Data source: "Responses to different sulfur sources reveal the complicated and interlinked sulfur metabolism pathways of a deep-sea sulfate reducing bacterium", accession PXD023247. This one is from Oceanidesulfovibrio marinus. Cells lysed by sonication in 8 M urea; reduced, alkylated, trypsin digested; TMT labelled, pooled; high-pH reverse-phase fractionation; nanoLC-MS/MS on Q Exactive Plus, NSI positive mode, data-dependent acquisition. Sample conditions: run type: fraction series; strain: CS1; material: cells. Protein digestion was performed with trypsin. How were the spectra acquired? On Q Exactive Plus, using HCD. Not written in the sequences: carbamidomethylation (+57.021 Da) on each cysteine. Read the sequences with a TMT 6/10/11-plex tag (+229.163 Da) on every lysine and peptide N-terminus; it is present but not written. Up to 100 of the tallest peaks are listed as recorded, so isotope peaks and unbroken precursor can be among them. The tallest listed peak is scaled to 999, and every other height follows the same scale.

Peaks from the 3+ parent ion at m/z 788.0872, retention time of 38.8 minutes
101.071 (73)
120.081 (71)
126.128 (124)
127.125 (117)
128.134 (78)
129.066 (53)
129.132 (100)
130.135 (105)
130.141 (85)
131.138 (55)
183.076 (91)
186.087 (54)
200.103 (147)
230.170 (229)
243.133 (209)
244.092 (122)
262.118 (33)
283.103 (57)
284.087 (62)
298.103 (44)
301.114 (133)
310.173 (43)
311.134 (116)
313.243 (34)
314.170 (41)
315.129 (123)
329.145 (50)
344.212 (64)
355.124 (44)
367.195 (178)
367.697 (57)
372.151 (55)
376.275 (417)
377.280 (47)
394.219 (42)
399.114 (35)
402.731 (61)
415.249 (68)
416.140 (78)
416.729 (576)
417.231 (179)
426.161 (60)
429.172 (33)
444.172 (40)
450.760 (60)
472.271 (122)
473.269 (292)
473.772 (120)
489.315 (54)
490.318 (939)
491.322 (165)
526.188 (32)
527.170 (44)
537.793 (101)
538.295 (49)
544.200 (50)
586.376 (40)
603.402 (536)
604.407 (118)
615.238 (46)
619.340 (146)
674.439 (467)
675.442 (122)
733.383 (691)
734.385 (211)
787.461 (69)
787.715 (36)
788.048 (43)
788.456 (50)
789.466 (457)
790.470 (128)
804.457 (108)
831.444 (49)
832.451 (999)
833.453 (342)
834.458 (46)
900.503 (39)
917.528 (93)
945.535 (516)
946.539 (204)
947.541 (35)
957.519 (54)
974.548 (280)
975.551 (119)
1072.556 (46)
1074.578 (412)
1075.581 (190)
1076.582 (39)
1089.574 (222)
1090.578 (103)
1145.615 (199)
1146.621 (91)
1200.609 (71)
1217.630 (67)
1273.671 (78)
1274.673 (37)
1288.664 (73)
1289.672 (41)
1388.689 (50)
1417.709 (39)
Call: NAGFNVIEAQDGQDALNK, confident
Molecular formula: C96[13C]8H166N26[15N]2O34; Calculated mass: 2361.2330 Da; Mass error: +2.8 ppm; Cleavages seen: 16 of 17; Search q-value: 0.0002; Observed mass: 2361.240 Da
Peak assignments:
832.451	b6
490.318	y2
733.383	b5
603.402	y3
945.535	b7
674.439	y4
376.275	y1
1074.578	b8
833.453	b6+i
974.548	y7
230.170	cleaved tag
1089.574	y8
734.385	b5+i
243.133	internal IE
946.539	b7+i
1145.615	b9
1075.581	b8+i
491.322	y2+i
200.103	internal AQ
619.340	b4
301.114	internal QDG
126.128	reporter ion
315.129	internal AQD
244.092	internal QD
472.271	b3
675.442	y4+i
975.551	y7+i
604.407	y3+i
127.125	reporter ion
311.134	internal EAQ-H2O
804.457	a6
130.135	reporter ion
1090.578	y8+i
129.132	reporter ion
917.528	y6
1146.621	b9+i
130.141	reporter ion
1273.671	b10
128.134	reporter ion
416.140	internal DGQD
101.071	imm Q
1288.664	y10
120.081	imm F
1200.609	y9-NH3
415.249	b2
1217.630	y9
344.212	b1
372.151	internal AQDG
131.138	reporter ion
957.519	y7-NH3
186.087	internal GQ
129.066	internal AG
329.145	internal EAQ
1388.689	b11
377.280	y1+i
1072.556	y8-NH3
834.458	b6+2i
1289.672	y10+i
314.170	internal IEA
444.172	internal EAQD
586.376	y3-NH3
1417.709	y11
900.503	y6-NH3
1076.582	b8+2i
1274.673	b10+i
947.541	b7+2i
429.172	internal QDGQ
262.118	internal FN